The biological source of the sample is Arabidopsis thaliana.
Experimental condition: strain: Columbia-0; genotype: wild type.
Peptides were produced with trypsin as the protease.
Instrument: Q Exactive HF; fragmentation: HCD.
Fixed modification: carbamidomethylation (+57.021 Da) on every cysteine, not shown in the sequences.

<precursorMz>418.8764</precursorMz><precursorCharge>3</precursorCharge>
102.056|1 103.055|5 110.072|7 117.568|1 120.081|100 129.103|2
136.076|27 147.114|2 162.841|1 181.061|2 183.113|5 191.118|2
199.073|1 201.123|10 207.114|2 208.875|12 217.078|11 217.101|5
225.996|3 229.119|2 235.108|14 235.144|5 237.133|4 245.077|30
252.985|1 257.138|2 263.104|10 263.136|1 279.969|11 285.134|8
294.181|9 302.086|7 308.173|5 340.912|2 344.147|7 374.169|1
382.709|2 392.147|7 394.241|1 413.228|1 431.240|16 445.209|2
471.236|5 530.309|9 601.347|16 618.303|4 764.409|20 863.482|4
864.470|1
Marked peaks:
  147.114 y1
  294.181 y2
  431.240 y3
  530.309 y4
  601.347 y5
  764.409 y6
  382.709 y6²⁺
  863.482 y7
  263.104 b2
  392.147 b3
  129.103 y1-H2O
  413.228 y3-H2O
  235.108 a2
  201.123 internal EV-CO
  229.119 internal EV
  237.133 internal VH
  245.077 internal DE
  257.138 internal HF-CO
  285.134 internal HF
  308.173 internal AVH
  344.147 internal DEV
  471.236 internal YAVH
  102.056 imm. E
  110.072 imm. H
  120.081 imm. F
  136.076 imm. Y
Possible sequences: {"FDEVYAVHFK": "99%"}
Precursor mass error: -0.6 ppm
Intensity explained: 79%
Cleavages seen: 8 of 9
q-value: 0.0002
Observed mass: 1253.607 Da